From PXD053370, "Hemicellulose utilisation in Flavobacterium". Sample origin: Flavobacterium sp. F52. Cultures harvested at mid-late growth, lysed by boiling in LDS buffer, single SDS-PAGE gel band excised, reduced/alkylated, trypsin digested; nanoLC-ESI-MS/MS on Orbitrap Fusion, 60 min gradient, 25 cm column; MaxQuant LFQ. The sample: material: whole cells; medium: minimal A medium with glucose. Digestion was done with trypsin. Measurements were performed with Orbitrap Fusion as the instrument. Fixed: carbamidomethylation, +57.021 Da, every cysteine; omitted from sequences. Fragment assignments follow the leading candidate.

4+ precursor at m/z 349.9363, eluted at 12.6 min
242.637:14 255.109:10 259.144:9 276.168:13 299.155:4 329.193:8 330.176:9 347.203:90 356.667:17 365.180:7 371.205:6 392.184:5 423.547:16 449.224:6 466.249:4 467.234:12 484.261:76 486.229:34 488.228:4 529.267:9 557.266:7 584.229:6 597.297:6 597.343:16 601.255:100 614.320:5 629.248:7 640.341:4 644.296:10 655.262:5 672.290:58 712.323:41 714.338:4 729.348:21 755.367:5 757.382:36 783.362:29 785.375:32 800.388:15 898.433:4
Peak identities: 242.637: y4++, 276.168: y2, 299.155: b5-NH3++, 329.193: y3-H2O, 330.176: y3-NH3, 347.203: y3, 356.667: b6-NH3++, 365.180: b6++, 392.184: b7-NH3++, 423.547: y11+++, 466.249: y4-H2O, 467.234: y4-NH3, 484.261: y4, 486.229: internal DRVD, 597.297: b5-NH3, 597.343: y5, 614.320: b5, 712.323: b6-NH3, 729.348: b6, 783.362: b7-NH3, 800.388: b7, 898.433: y8
What it could be:
- KDRVDDALHATR, 99%
Molecular formula: C57H97N21O20
Calculated monoisotopic mass: 1395.7219 Da
Precursor error: -4.1 ppm
Cleavages seen: 8 of 11
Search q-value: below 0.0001
Order not shown by the fragments: D2-V4, T11-R12